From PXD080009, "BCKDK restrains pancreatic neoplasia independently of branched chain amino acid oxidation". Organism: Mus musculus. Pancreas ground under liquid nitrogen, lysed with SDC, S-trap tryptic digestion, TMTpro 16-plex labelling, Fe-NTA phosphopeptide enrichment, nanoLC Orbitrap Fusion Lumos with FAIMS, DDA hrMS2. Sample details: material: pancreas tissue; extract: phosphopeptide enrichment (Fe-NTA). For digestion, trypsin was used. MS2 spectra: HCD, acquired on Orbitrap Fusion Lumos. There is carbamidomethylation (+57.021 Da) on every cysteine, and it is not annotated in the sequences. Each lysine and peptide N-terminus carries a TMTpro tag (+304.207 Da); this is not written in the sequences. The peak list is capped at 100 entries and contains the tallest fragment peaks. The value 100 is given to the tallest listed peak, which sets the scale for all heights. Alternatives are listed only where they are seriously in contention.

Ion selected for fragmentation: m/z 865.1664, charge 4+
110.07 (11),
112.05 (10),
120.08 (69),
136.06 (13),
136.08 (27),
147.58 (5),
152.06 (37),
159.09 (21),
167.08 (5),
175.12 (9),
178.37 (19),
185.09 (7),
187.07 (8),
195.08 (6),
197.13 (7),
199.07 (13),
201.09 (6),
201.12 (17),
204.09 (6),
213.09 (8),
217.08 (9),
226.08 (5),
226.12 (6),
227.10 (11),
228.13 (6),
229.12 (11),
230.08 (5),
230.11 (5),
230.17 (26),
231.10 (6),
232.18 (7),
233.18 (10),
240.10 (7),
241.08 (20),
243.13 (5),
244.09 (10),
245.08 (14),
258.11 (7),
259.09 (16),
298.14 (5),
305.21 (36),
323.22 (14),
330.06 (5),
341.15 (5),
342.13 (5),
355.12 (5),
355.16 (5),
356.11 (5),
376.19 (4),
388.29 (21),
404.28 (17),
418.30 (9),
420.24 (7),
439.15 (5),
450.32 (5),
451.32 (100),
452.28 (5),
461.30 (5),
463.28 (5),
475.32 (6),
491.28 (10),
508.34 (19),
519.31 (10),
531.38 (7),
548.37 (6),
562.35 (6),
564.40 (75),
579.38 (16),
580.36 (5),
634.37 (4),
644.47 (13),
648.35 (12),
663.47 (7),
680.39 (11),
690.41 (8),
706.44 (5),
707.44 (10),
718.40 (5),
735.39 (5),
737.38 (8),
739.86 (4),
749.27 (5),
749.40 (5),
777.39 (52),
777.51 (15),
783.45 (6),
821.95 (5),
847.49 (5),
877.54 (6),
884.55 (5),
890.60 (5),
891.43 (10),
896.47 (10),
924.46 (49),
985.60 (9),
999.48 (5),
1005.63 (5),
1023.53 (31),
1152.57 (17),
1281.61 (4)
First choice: VDEEFVEEET[Phospho]DNEENFIDLNVLK, probability 0.99
PTMs: phosphorylation on T10; Precursor mass error: +0.2 ppm; From protein: Intraflagellar transport protein 57 homolog (Ift57, Q8BXG3); Organism: Mus musculus; Measured neutral mass: 3456.636 Da; Order taken from the database: E9-E14, N15-I17
Fragment assignments:
451.32	y1
564.40	y2
120.08	Imm-F
777.39	b4
924.46	b5
305.21	cleaved tag
1023.53	b6
1152.57	b7
404.28	b1
777.51	y4
648.35	b3
519.31	b2
896.47	a5
690.41	y9(2+)
663.47	y3
890.60	y5
749.40	a4
1005.63	y6
1281.61	b8
376.19	int(EFV)